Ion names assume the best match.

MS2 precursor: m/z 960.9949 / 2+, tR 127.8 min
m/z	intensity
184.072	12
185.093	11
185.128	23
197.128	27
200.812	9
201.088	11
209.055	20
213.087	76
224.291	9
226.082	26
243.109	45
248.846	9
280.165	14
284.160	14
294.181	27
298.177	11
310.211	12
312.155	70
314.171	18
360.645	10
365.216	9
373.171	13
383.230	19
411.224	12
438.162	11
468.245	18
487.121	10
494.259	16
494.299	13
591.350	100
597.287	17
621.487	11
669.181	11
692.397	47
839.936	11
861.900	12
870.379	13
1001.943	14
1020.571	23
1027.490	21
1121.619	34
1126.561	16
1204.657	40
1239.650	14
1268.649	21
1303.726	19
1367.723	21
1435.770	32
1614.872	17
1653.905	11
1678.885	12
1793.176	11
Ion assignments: 294.181 (y_2) | 494.299 (y_4) | 591.350 (y_5) | 692.397 (y_6) | 1020.571 (y_9) | 1121.619 (y_10) | 1268.649 (y_11) | 1367.723 (y_12) | 1678.885 (y_15) | 839.936 (y_15^2) | 243.109 (b_2) | 1204.657 (y_11-64) | 1303.726 (y_12-64) | 1614.872 (y_15-64) | 226.082 (b_2-17) | 438.162 (b_4-17) | 280.165 (internal PSI-18) | 298.177 (internal PSI) | 312.155 (internal PDV) | 314.171 (internal DVV) | 411.224 (internal PDVV)
Ranking:
1) NQPDVVM[Oxidation]TTNITPSIFK (0.99)
Calculated monoisotopic mass: 1919.9663 Da; Mass error: +4.7 ppm; Bonds covered: 9 of 16; Measured neutral mass: 1919.975 Da

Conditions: Species: Chlorobaculum tepidum TLS. Sample conditions: material: whole cell lysate; time: 20 hours post incubation. Enzyme: trypsin. The method of fragmentation was HCD.